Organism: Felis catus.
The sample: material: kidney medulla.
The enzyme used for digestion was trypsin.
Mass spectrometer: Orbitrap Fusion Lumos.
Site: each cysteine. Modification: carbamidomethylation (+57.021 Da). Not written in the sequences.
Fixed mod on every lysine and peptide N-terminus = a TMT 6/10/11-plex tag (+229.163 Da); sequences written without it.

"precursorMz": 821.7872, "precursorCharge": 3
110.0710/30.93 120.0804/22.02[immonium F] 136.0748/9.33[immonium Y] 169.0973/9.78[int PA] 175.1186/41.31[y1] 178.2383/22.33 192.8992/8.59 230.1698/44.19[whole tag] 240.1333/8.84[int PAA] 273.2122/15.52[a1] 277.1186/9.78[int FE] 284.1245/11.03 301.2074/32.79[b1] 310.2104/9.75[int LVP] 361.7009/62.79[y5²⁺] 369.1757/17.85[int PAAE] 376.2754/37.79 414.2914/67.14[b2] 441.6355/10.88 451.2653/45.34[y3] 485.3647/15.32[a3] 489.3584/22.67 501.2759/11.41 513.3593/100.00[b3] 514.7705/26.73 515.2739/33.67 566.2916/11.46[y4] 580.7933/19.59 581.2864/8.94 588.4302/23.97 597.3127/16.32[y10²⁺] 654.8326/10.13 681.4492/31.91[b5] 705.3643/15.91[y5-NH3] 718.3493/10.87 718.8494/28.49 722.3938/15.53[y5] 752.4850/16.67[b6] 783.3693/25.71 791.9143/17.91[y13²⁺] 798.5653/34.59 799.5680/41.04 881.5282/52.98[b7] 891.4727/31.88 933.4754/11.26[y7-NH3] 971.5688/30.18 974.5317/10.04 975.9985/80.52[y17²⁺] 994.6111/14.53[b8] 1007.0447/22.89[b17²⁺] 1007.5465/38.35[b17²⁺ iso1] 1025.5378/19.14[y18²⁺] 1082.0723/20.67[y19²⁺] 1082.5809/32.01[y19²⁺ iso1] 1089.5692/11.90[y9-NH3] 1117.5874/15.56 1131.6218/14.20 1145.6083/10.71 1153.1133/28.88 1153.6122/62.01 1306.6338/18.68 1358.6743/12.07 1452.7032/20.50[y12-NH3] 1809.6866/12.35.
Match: ALVPAAELFESGVIDRDLYR
Estimated confidence: very high
Elemental formula: C109[13C]4H180N27[15N]O33
Mass error: +1.0 ppm
Share of listed intensity explained: 59%
Backbone bonds with an ion: 12 of 19
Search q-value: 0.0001
Protein match: Plectin (PYGM, A0ABI7VTX6)
Protein positions: 3365-3384
Organism: Felis catus
Precursor neutral mass: 2462.340 Da
Residues whose order the peaks leave open: P4-A5, F9-E10, S11-D15, L18-Y19